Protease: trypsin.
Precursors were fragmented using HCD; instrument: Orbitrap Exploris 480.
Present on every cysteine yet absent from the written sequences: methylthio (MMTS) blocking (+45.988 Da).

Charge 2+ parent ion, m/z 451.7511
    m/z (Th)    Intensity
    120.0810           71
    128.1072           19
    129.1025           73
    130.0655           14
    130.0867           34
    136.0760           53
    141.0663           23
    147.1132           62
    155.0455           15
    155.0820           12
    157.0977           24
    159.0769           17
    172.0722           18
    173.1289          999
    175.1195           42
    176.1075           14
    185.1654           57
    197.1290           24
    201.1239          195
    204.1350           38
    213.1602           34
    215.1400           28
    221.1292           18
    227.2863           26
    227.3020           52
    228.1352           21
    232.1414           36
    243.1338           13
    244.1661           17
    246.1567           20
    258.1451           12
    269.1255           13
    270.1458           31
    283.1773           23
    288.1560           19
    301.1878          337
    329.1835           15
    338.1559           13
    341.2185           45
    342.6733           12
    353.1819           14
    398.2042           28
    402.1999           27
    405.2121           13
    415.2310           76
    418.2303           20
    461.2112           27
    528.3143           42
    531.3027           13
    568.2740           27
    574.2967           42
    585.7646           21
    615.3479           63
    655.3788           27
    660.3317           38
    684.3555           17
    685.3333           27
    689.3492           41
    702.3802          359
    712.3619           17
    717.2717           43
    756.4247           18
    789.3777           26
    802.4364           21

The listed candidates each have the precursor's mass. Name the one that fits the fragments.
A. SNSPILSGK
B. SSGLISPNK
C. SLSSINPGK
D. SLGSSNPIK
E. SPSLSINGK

Choice C, SLSSINPGK. Per candidate, the matched b and y ions number 2 for A, 1 for B, 9 for C, 4 for D and 2 for E.

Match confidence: firm, 99%
Annotated peaks:
173.13 → a2
702.38 → y7
301.19 → y3
201.12 → b2
415.23 → y4
129.10 → y1-18
615.35 → y6
147.11 → y1
528.31 → y5
204.14 → y2
130.09 → y1-17
270.15 → b3-18
398.20 → y4-17
402.20 → internal SSIN
283.18 → y3-18
228.14 → internal IN
288.16 → b3
269.13 → internal NPG
155.08 → internal PG